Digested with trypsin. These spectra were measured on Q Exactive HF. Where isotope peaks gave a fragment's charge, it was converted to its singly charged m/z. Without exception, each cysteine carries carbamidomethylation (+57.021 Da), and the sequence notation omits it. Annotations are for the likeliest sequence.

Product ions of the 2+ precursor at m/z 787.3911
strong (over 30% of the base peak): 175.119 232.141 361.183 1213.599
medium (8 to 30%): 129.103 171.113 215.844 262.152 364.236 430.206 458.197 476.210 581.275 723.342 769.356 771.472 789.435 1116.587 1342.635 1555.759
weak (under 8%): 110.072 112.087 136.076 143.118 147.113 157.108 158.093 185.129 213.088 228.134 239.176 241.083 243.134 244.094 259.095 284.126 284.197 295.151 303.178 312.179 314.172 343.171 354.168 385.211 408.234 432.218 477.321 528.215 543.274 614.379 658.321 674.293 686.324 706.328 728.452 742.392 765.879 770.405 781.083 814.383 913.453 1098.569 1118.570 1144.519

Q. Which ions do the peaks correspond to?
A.
- 112.09: immonium R-NH3
- 143.12: a2
- 157.11: y1-H2O
- 158.09: y1-NH3
- 171.11: b2
- 175.12: y1
- 185.13: internal AL
- 228.13: internal VQ
- 232.14: y2
- 243.13: internal LE
- 284.20: b3
- 314.17: internal ALE
- 343.17: y3-H2O
- 361.18: y3
- 385.21: internal ALEA
- 458.20: y4-H2O
- 476.21: y4
- 581.28: y10(2+)
- 686.32: y6-NH3
- 814.38: y7-NH3
- 913.45: y8-NH3
- 1098.57: b10
- 1144.52: y10-NH3
- 1213.60: b11
- 1342.64: b12

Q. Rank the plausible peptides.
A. VALEACVQARN[Deamidated]EGR [very high, 99%]

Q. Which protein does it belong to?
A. Ribulose bisphosphate carboxylase large chain (rbcL, B3TN59), residues 422 to 435; number of other genes with the same peptide: 3.

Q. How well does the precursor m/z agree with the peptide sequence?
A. The deviation from the calculated m/z of 787.3912 is -0.1 ppm.

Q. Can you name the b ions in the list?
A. b2, b3, b10, b11 and b12.

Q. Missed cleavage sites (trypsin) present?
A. 1, C-terminal to R10.